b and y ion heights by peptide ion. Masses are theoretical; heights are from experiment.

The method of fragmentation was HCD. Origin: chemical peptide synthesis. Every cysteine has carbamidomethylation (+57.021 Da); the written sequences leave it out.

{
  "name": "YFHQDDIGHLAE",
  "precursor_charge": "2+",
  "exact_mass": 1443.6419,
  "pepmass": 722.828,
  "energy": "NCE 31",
  "Mz": [148.060, 219.098, 311.139, 332.182, 448.198, 469.241, 526.262, 557.241, 567.762, 576.257, 613.783, 639.346, 641.297, 649.302, 691.283, 754.373, 806.310, 869.400, 919.394, 976.416, 997.458, 1113.475, 1134.517],
  "intensity": [9, 11, 4, 5, 42, 10, 8, 100, 39, 8, 23, 8, 7, 12, 6, 4, 18, 8, 11, 53, 10, 10, 9],
  "assignment": ["y1", "y2", "b2", "y3", "b3", "y4", "y5", "b9++", "y10++", "b4", "b10++", "y6", "y11++", "b11++", "b5", "y7", "b6", "y8", "b7", "b8", "y9", "b9", "y10"]
}

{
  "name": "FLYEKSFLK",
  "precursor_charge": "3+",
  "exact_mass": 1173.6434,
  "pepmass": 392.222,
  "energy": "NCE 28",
  "Mz": [147.113, 260.197, 261.160, 311.700, 376.221, 407.265, 424.223, 457.753, 494.297, 514.295, 622.392, 751.435, 768.393, 914.498],
  "intensity": [53, 20, 18, 3, 4, 12, 3, 100, 40, 40, 59, 73, 14, 25],
  "assignment": ["y1", "y2", "b2", "y5++", "y6++", "y3", "b3", "y7++", "y4", "y8++", "y5", "y6", "b6", "y7"]
}

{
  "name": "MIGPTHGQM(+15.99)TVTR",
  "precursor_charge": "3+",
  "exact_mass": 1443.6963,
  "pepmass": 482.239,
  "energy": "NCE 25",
  "Mz": [175.119, 245.132, 276.167, 302.153, 473.232, 476.283, 523.756, 572.282, 600.793, 657.335, 751.377, 808.398, 945.457, 1046.505],
  "intensity": [1, 9, 1, 1, 7, 1, 2, 7, 100, 21, 1, 5, 1, 1],
  "assignment": ["y1", "b2", "y2", "b3", "y8++", "y4", "y9++", "y10++", "y11++", "y12++", "y6", "y7", "y8", "y9"]
}

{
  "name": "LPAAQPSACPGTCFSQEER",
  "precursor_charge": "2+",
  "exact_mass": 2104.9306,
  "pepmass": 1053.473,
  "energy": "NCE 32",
  "Mz": [175.119, 211.144, 282.181, 304.162, 353.218, 481.277, 561.263, 605.761, 648.295, 685.777, 736.399, 795.363, 813.338, 896.429, 955.394, 996.931, 1056.442, 1113.463, 1210.516, 1370.546, 1441.583, 1528.615, 1625.668, 1753.727, 1824.764, 1895.801],
  "intensity": [4, 11, 12, 5, 16, 30, 2, 7, 6, 1, 2, 2, 18, 4, 5, 6, 3, 4, 53, 19, 7, 10, 100, 4, 4, 3],
  "assignment": ["y1", "b2", "b3", "y2", "b4", "b5", "y4", "y10++", "y5", "y11++", "b8", "y6", "y14++", "b9", "y7", "y18++", "y8", "y9", "y10", "y11", "y12", "y13", "y14", "y15", "y16", "y17"]
}

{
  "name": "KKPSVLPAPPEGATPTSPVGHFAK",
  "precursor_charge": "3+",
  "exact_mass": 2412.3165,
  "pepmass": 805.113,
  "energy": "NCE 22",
  "Mz": [129.102, 147.113, 218.150, 257.197, 365.218, 411.266, 459.792, 508.319, 520.780, 540.350, 571.304, 572.840, 601.351, 636.869, 653.434, 687.393, 755.420, 796.907, 821.524, 829.959, 842.452, 880.952, 937.494, 943.500, 1040.552, 1079.071, 1141.600, 1269.659, 1272.731, 1373.779],
  "intensity": [12, 3, 2, 14, 3, 2, 6, 4, 45, 6, 14, 9, 4, 23, 15, 100, 9, 61, 26, 7, 7, 17, 5, 6, 57, 32, 8, 4, 4, 10],
  "assignment": ["b2++", "y1", "y2", "b2", "y3", "b8++", "b9++", "b10++", "y10++", "b5", "y11++", "b11++", "b12++", "b13++", "b6", "b14++", "y7", "y16++", "b8", "b17++", "y8", "y18++", "y19++", "y9", "y10", "y22++", "y11", "y13", "b13", "b14"]
}

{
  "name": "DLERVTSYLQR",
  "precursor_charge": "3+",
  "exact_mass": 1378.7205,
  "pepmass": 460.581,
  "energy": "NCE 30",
  "Mz": [175.119, 208.634, 229.118, 257.635, 290.166, 303.178, 357.693, 416.262, 511.791, 514.262, 576.312, 579.325, 613.330, 632.854, 666.357, 714.378, 767.405, 801.410, 866.473, 964.473],
  "intensity": [11, 2, 8, 2, 2, 15, 1, 34, 14, 10, 100, 21, 8, 5, 27, 3, 8, 9, 3, 5],
  "assignment": ["y1", "y3++", "b2", "b4++", "y4++", "y2", "b6++", "y3", "y8++", "b4", "y9++", "y4", "b5", "y10++", "y5", "b6", "y6", "b7", "y7", "b8"]
}

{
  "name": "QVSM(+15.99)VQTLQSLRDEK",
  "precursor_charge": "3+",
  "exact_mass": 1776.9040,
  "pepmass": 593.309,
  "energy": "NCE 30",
  "Mz": [147.113, 228.134, 276.155, 315.166, 374.203, 391.182, 438.233, 462.202, 494.775, 545.299, 547.283, 561.270, 609.328, 658.862, 660.367, 732.380, 747.400, 751.885, 775.896, 816.406, 825.430, 875.458, 988.542, 1089.590, 1217.648, 1316.717],
  "intensity": [27, 29, 69, 1, 10, 6, 10, 8, 16, 32, 12, 7, 63, 86, 13, 19, 69, 3, 100, 6, 10, 56, 23, 24, 7, 3],
  "assignment": ["y1", "b2", "y2", "b3", "y6++", "y3", "y7++", "b4", "y8++", "y9++", "y4", "b5", "y10++", "y11++", "y5", "y12++", "y6", "b13++", "y13++", "b14++", "y14++", "y7", "y8", "y9", "y10", "y11"]
}

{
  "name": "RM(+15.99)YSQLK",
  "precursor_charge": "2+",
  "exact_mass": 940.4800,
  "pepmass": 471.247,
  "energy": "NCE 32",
  "Mz": [147.113, 260.197, 467.207, 554.239, 682.298, 795.382],
  "intensity": [100, 40, 13, 9, 92, 29],
  "assignment": ["y1", "y2", "b3", "b4", "b5", "b6"]
}

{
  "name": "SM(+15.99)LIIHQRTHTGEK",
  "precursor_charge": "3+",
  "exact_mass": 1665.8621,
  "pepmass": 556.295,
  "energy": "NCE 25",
  "Mz": [147.113, 235.075, 348.159, 434.225, 461.243, 478.749, 547.279, 574.327, 603.821, 660.363, 716.905, 760.886, 790.422, 956.491],
  "intensity": [4, 25, 11, 2, 5, 6, 14, 1, 30, 40, 100, 8, 2, 1],
  "assignment": ["y1", "b2", "b3", "y4", "b4", "y8++", "y9++", "b5", "y10++", "y11++", "y12++", "b13++", "y13++", "y8"]
}

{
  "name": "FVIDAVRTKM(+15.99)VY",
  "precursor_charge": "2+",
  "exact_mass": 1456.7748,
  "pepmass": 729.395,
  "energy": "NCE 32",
  "Mz": [182.081, 247.144, 281.150, 428.185, 589.324, 606.326, 813.429, 912.497, 983.534, 1030.604, 1098.561, 1177.640, 1211.645],
  "intensity": [29, 100, 7, 6, 8, 21, 14, 14, 28, 69, 57, 7, 69],
  "assignment": ["y1", "b2", "y2", "y3", "b10++", "y10++", "y6", "y7", "y8", "b9", "y9", "b10", "y10"]
}

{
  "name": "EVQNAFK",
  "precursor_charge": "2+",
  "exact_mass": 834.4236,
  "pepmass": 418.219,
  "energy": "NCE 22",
  "Mz": [147.113, 229.118, 294.181, 304.164, 353.698, 365.218, 479.261, 607.320, 706.388],
  "intensity": [52, 13, 45, 31, 5, 29, 100, 100, 4],
  "assignment": ["y1", "b2", "y2", "y5++", "y6++", "y3", "y4", "y5", "y6"]
}

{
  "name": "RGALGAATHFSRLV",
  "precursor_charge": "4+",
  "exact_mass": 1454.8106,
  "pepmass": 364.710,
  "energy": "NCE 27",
  "Mz": [118.086, 214.130, 285.167, 379.719, 398.251, 430.243, 455.272, 465.761, 474.303, 501.280, 529.791, 621.372, 758.431, 859.478],
  "intensity": [12, 7, 100, 41, 15, 23, 21, 26, 18, 12, 44, 39, 19, 6],
  "assignment": ["y1", "b2", "b3", "y6++", "b4", "y7++", "b5", "y8++", "y4", "y9++", "y10++", "y5", "y6", "y7"]
}